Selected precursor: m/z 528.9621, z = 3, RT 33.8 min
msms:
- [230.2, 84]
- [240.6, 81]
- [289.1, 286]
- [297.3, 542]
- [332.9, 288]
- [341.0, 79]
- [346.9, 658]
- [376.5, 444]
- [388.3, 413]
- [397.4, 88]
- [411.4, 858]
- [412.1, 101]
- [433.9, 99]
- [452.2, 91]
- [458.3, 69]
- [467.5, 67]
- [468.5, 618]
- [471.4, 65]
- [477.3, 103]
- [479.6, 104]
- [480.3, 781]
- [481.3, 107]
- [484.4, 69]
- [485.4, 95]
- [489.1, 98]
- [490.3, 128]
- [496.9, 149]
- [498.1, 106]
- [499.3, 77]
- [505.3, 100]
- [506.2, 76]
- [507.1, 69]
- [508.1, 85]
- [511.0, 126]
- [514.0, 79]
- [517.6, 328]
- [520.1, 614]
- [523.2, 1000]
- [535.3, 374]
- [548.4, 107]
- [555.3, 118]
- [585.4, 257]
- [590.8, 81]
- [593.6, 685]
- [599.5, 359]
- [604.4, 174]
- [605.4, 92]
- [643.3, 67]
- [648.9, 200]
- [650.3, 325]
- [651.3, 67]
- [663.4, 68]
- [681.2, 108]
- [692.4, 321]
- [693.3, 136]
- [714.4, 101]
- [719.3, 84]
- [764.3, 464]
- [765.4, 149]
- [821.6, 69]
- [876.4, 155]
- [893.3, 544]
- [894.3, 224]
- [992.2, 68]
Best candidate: [TMT6plex]-LHLVENDFVGGR
Estimated probability: 99%
PTMs: a TMT 6/10/11-plex tag on the N-terminus | Formula: C68[13C]4H114N19[15N]O20 | Calculated mass: 1583.8623 Da | Mass error: +1.4 ppm | Bond coverage: 8 of 11 | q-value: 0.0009 | From protein: Plakophilin-2 (PKP2, Q99959) | Protein positions: 90-101 | Precursor neutral mass: 1583.864 Da | Termini: one end was not made by the enzyme
Annotation:
* 289.1 = y3
* 388.3 = y4
* 535.3 = y5
* 650.3 = y6
* 764.3 = y7
* 893.3 = y8
* 496.9 = y9++
* 480.3 = b2
* 240.6 = b2++
* 593.6 = b3
* 297.3 = b3++
* 692.4 = b4
* 346.9 = b4++
* 821.6 = b5
* 411.4 = b5++
* 468.5 = b6++
* 599.5 = b8++
* 648.9 = b9++
* 523.2 = prec-H2O+++
* 481.3 = b2 isotope
* 651.3 = y6 isotope
* 693.3 = b4 isotope
* 765.4 = y7 isotope
* 894.3 = y8 isotope

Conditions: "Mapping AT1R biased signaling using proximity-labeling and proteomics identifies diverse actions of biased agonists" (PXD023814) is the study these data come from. The sample derives from Homo sapiens. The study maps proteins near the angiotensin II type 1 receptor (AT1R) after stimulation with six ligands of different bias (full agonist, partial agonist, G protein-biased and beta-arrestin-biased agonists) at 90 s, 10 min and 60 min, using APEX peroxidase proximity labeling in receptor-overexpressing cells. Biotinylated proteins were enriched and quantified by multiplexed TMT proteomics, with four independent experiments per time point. Digest: trypsin. Ion dissociation was performed by CID. Expect fragment mass errors of up to 0.5 m/z.